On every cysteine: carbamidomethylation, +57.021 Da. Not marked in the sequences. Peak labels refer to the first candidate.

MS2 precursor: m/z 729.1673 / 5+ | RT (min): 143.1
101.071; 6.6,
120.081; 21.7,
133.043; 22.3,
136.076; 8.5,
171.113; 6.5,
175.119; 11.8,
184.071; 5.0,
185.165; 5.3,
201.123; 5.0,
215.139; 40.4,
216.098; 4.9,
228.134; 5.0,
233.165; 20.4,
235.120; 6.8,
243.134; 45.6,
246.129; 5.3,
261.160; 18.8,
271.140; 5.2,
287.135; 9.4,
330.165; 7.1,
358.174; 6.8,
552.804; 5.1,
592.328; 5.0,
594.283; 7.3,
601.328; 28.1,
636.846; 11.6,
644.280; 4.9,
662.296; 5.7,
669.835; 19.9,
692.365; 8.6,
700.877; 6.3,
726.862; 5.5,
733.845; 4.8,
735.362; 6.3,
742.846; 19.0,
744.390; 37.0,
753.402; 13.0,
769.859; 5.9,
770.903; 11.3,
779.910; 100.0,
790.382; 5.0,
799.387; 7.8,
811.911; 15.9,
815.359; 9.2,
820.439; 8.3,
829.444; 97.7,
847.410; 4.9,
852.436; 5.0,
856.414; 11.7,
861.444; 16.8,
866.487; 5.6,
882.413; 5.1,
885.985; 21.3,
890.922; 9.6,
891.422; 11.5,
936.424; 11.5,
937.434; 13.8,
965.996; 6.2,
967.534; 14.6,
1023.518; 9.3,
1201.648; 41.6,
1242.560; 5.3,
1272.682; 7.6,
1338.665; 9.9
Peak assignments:
175.119 → y1+ +R
753.402 → y5+
866.487 → y6+ +I
967.534 → y7+ +T
552.804 → y8++ +H
1201.648 → y9+ +P
601.328 → y9++
1272.682 → y10+ +A
636.846 → y10++
700.877 → y11++ +Q
744.390 → y12++ +S
779.910 → y13++ +A
829.444 → y14++ +V
885.985 → y15++ +L
965.996 → y16++ +C
243.134 → b2+ +IE
330.165 → b3+ +S
662.296 → b7+
742.846 → b15++
799.387 → b16++ +L
856.414 → b17++ +N
936.424 → b18++ +C
692.365 → y11-NH3++
770.903 → y13-H2O++
820.439 → y14-H2O++
733.845 → b15-H2O++
790.382 → b16-H2O++
847.410 → b17-H2O++
215.139 → a2+
171.113 → int. VA
201.123 → int. SL
216.098 → int. SQ
228.134 → int. LN
235.120 → int. PH
287.135 → int. ASQ
358.174 → int. ASQA
101.071 → imm(Q)
133.043 → imm(C(cam))
136.076 → imm(Y)
Assignment: IESSSASLAN[Deamidated]GHTLDLNCLVASQAPHTITWYKR (confidence 95%)
Monoisotopic mass: 3640.7944 Da
Backbone bonds with an ion: 18 of 32
Protein match: Basement membrane-specific heparan sulfate proteoglycan core protein (HSPG2, P98160)
Location: 2538-2570
Organism: Homo sapiens

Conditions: Taxon: Homo sapiens. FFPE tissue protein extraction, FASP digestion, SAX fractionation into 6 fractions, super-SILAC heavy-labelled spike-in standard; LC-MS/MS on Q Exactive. Sample conditions: material: prostate tissue, FFPE radical prostatectomy; extract: whole cell protein extract, FASP digest; method: super-SILAC spike-in, SAX fractionation, Q Exactive. Cleavage enzyme: trypsin. The peptide ions were fragmented by HCD.